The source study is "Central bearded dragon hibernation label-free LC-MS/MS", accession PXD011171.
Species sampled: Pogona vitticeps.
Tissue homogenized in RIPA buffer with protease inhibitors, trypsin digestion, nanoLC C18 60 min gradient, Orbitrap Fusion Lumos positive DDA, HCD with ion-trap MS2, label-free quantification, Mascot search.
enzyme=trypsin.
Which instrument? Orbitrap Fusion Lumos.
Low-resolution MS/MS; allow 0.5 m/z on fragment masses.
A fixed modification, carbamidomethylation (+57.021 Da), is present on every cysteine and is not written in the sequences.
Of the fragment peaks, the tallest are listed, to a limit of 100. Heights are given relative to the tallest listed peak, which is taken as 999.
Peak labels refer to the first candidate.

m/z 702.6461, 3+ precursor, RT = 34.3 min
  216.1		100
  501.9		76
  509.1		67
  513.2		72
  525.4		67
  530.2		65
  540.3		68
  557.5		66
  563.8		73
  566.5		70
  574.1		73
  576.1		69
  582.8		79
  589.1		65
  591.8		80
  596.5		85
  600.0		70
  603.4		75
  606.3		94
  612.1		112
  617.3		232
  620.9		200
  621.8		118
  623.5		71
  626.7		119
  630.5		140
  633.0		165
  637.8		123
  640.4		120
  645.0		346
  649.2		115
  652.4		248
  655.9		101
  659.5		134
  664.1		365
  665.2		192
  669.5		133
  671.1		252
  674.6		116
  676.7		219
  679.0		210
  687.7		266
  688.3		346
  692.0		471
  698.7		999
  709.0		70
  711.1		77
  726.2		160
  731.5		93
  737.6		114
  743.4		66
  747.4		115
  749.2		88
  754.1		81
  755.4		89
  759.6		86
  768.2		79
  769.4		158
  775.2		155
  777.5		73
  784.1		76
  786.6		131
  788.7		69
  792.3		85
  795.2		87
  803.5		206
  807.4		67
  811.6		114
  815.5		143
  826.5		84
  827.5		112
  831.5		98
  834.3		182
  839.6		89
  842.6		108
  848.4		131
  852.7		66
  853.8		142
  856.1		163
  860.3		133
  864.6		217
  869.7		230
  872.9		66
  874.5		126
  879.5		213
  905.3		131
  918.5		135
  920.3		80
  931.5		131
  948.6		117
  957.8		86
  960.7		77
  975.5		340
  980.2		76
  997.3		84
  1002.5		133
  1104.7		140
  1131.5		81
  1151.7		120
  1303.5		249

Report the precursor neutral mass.
The m/z less the proton mass (1.00728), all multiplied by 3, is 2104.916 Da.

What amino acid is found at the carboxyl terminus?
That is proline (P).

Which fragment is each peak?
216.1 is b2 | 501.9 is b11++ | 513.2 is y4-NH3 | 525.4 is b5-NH3 | 530.2 is y4 | 557.5 is b12-H2O++ | 566.5 is b12++ | 617.3 is y5 | 652.4 is b14++ | 769.4 is b8-H2O | 803.5 is y7 | 831.5 is y17++ | 853.8 is b18++ | 874.5 is b9 | 918.5 is y8 | 931.5 is b10 or b19++ | 975.5 is y9 | 1002.5 is b11 | 1104.7 is y10 | 1131.5 is b12 | 1303.5 is b14

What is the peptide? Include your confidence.
SKNDPSASSGAEGDVSSEREP
Confidence: 0.99
Next best: none in contention

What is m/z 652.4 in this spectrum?
m/z 652.4: b14++, the first 14 residues (SKNDPSASSGAEGD), charge 2+.

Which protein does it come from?
D-aminoacyl-tRNA deacylase (DTD1, A0A6J0TF95), residues 187 to 207.

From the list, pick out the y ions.
y4, y5, y7, y8, y9, y10 and y17.